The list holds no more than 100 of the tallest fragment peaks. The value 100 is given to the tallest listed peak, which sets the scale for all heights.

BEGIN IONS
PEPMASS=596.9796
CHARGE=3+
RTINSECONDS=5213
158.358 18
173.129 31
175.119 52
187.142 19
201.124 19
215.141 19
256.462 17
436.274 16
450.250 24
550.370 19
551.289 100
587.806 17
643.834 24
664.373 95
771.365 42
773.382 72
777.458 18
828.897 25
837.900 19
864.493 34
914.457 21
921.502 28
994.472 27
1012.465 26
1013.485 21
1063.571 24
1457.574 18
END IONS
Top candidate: VKGQNEDPGSLLTQFR
How sure: 99%
Other possibilities: none
Calculated monoisotopic mass: 1787.9166 Da; Mass error: +0.2 ppm; Bonds covered: 8 of 15; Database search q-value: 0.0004; Order not shown by the fragments: V1-D7, Q14-F15
What each peak is: internal SL-CO = 173.129; y1+ = 175.119; internal SL = 201.124; y3+ = 450.250; y4+ = 551.289; y5+ = 664.373; b7+ = 771.365; y6+ = 777.458; y7+ = 864.493; y8+ = 921.502; b10-H2O+ = 994.472; b10+ = 1012.465

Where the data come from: This sample is of Mus musculus origin. Digest: trypsin. For these measurements the instrument was Orbitrap Exploris 480 and fragmentation was done by HCD.